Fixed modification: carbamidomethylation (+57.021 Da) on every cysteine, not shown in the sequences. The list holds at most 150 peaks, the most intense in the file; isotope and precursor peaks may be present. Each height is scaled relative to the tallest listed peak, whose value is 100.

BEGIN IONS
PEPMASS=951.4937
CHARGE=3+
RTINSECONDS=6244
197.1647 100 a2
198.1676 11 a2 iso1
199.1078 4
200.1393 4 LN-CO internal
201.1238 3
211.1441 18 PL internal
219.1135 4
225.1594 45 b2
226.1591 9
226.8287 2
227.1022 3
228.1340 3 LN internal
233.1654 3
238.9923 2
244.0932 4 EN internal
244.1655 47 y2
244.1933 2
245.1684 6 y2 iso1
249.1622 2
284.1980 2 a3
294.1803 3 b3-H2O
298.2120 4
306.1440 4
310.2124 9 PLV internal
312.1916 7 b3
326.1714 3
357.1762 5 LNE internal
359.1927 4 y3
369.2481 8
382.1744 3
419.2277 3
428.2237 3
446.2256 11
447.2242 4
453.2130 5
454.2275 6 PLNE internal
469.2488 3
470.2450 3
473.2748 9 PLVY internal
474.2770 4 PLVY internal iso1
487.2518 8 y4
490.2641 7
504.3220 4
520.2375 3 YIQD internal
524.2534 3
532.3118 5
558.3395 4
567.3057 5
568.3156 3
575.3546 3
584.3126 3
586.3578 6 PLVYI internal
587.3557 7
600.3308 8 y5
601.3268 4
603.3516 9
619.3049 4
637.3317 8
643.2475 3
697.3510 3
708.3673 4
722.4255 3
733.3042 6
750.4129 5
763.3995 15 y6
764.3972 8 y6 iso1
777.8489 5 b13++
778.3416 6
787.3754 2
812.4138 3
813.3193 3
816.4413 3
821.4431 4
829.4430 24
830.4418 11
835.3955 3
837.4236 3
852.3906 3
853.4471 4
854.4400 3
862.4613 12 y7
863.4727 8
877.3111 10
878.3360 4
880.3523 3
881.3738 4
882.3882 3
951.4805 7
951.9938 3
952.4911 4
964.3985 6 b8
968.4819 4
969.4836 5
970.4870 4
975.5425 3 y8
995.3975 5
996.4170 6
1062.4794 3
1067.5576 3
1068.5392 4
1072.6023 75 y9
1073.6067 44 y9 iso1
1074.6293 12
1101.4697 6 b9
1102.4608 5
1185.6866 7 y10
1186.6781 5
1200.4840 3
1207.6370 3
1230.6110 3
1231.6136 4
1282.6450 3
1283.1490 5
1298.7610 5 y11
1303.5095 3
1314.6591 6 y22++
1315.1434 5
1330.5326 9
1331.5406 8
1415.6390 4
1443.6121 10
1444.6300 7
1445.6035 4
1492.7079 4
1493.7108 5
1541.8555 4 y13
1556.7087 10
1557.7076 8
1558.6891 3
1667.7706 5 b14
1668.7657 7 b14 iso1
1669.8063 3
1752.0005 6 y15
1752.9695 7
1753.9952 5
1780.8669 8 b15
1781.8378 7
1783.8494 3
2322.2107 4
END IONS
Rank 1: [Delta:H(2)C(2)]-VVSM[Oxidation]DENFHPLNELIPLVYIQDPK
ID confidence: 85%
Calculated mass: 2851.4466 Da
Error: +4.4 ppm
Share of listed intensity explained: 53%
Bond coverage: 15 of 23
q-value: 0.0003
From protein: Alpha-2-macroglobulin (A2M, P01023)
Location: 148-171
Protein's organism: Homo sapiens

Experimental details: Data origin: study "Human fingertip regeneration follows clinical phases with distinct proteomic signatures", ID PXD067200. Sample organism: Homo sapiens. The sample: material: wound fluid; clinical group: fingertip amputation wound; treatment: silicone finger cap. Protease: trypsin. Instrument | Q Exactive HF.